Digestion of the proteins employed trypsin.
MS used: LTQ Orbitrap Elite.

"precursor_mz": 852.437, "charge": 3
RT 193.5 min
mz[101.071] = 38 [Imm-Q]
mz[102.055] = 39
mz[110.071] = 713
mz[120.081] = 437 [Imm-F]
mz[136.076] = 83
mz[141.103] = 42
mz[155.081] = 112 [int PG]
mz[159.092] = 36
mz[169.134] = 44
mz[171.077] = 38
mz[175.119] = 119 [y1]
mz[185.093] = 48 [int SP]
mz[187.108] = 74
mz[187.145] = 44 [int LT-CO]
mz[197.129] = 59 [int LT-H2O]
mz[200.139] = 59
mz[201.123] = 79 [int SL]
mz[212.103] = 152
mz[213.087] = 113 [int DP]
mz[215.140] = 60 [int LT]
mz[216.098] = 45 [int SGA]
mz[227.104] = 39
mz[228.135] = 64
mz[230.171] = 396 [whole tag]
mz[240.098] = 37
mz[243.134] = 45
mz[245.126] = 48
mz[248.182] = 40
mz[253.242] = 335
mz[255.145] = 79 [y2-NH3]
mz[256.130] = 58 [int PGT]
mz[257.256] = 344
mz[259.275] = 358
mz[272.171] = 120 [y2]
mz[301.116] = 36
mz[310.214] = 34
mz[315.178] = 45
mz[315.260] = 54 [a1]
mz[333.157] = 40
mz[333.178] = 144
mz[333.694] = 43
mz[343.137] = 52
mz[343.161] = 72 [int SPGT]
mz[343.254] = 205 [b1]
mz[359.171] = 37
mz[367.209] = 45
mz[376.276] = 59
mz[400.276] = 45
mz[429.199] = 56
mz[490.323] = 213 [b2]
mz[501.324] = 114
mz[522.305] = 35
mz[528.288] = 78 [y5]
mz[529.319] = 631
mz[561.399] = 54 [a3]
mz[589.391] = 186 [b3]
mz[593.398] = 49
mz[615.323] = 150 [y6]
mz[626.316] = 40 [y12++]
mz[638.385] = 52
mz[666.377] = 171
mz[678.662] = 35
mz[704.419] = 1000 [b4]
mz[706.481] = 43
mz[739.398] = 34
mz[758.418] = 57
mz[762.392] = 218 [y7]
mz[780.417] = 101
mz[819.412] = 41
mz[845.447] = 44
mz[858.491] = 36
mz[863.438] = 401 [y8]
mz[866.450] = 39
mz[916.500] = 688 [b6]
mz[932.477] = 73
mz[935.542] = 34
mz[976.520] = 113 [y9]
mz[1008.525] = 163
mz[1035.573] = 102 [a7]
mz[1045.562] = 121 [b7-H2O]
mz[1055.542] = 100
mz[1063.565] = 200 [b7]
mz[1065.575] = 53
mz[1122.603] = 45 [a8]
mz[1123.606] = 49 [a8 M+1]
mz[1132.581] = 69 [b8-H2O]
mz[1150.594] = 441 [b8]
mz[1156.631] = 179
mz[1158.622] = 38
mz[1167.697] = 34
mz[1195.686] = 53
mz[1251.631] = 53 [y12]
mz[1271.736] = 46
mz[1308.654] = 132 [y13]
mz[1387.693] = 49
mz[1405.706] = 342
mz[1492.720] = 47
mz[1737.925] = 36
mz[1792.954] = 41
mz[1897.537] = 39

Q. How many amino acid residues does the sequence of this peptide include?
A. 22 residues long.

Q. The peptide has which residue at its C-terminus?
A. Arginine, symbol R.

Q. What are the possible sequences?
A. [TMT6plex]-LFVDPDFSPGTSSLTFSGAQPR
Confidence: 99%
Could also be: none found

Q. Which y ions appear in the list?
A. y1, y2, y5, y6, y7, y8, y9, y12 and y13.